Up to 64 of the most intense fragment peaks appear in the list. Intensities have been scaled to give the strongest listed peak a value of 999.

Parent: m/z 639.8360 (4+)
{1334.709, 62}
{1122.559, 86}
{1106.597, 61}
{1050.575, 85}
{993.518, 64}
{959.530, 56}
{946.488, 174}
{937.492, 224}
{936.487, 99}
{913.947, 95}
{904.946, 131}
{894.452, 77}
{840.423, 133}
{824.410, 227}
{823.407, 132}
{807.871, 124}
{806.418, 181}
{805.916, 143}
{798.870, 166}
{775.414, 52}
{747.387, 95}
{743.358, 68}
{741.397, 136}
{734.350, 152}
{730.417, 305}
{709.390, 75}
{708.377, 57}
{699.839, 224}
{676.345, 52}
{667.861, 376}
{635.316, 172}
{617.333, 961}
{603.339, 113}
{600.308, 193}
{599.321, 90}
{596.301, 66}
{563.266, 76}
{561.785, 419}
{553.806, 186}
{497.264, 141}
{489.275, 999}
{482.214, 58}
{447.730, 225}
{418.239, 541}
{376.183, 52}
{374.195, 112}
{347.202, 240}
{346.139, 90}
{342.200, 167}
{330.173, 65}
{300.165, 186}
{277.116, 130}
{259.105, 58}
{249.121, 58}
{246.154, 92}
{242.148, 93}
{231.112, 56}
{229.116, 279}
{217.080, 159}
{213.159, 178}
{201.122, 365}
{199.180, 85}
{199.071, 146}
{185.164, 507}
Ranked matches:
- LVPGRHDIAFVEFESEIQAATAR (high, 99%)
Mods: none
Molecular formula: C114H178N32O35
Monoisotopic mass: 2555.3132 Da
Precursor error: +0.6 ppm
Explained intensity: 69%
Bond coverage: 14 of 22
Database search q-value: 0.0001
Neutral mass: 2555.315 Da
Ions assigned: 246.15 (y2), 347.20 (y3), 418.24 (y4), 489.28 (y5), 617.33 (y6), 730.42 (y7), 946.49 (y9), 213.16 (b2), 775.41 (b7), 959.53 (b9), 1106.60 (b10), 553.81 (b10++), 603.34 (b11++), 1334.71 (b12), 667.86 (b12++), 741.40 (b13++), 805.92 (b14++), 913.95 (b16++), 330.17 (y3-NH3), 599.32 (y6-H2O), 600.31 (y6-NH3), 300.17 (y6-H2O++), 840.42 (b15-H2O++), 904.95 (b16-H2O++), 185.16 (a2), 199.07 (ES-H2O internal), 201.12 (DI-CO internal), 217.08 (ES internal), 229.12 (DI internal), 242.15 (IQ internal), 249.12 (EF-CO internal), 259.11 (EF-H2O internal), 277.12 (EF internal), 376.18 (FVE internal), 563.27 (PGRHD internal), 676.35 (PGRHDI internal), 806.42 (b14++ isotope)

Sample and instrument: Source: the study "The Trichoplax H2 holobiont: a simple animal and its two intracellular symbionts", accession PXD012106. Organism(s): Trichoplax sp. H2. Conditions of this sample: material: whole animals. Digested with trypsin. Acquisition: HCD on Q Exactive.